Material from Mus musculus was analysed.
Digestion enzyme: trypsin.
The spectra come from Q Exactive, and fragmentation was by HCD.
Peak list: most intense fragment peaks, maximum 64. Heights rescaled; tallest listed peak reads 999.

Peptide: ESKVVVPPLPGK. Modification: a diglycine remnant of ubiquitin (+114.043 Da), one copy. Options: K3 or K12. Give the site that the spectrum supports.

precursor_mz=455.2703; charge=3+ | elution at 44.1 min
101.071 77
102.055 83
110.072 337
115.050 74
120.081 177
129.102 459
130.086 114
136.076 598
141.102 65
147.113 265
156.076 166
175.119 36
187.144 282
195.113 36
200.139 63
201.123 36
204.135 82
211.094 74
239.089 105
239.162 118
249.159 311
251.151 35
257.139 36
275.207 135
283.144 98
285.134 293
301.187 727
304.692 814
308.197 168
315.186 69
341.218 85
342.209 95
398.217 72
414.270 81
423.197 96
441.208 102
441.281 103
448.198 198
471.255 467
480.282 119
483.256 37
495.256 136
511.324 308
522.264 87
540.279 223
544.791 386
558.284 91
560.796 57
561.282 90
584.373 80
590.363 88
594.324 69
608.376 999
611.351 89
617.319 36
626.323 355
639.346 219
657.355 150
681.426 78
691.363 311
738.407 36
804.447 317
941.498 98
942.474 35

site: K3 | peptide: ESK[+114.0429]VVVPPLPGK. Putting the modification on K3 matches y3 at 301.187, y6(2+) at 304.692 and y6 at 608.376; putting it on K12 does not.

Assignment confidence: 99%
Annotated peaks: 102.055: a1 | 129.102: y1-18 | 130.086: y1-17 | 147.113: y1 | 204.135: y2 | 301.187: y3 | 304.692: y6(2+) | 308.197: int. PPL | 414.270: y4 | 441.208: b3-18 | 441.281: int. K[+114.0429]VV | 511.324: y5 | 540.279: b4-18 | 558.284: b4 | 608.376: y6 | 639.346: b5-18 | 657.355: b5 | 738.407: b6-18